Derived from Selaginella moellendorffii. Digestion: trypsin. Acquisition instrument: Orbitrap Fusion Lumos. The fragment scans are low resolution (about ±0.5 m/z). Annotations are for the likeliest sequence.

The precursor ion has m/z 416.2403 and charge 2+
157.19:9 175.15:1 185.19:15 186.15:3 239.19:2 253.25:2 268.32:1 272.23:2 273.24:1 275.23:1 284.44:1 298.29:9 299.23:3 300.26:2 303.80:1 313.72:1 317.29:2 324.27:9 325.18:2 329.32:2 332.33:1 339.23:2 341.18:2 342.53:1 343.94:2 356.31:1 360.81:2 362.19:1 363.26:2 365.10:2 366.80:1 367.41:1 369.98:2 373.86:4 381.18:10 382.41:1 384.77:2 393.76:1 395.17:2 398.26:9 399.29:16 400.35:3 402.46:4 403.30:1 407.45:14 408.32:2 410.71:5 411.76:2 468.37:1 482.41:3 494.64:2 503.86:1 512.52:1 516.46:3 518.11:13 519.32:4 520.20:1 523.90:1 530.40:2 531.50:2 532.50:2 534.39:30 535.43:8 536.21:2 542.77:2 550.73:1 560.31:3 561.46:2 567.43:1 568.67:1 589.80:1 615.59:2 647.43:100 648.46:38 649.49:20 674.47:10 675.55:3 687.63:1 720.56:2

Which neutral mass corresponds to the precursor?
Mass (neutral) 830.466 Da, computed as (m/z − 1.00728) × 2.

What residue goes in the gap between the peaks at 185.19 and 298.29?
Between the peaks lies a gap of 113.10, matching leucine or isoleucine (L/I), for which the residue mass is 113.08.

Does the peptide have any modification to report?
No modification to report.

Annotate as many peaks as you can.
a2 or y1-H2O at 157.19 | b2 at 185.19 | b3 at 298.29 | y5++ at 324.27 | parent-H2O++ at 407.45 | y4-H2O at 516.46 | y4 at 534.39 | y4 13C at 535.43 | b5 at 560.31 | y5 at 647.43 | y5 13C at 648.46

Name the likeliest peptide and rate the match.
* ALLDFPR [90%]

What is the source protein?
Mce/MlaD domain-containing protein (SELMODRAFT_408827, D8RA32), residues 72 to 78.

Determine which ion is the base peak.
The peak at m/z 647.43 comes from y5, that is, the last 5 residues (LDFPR), charge 1+.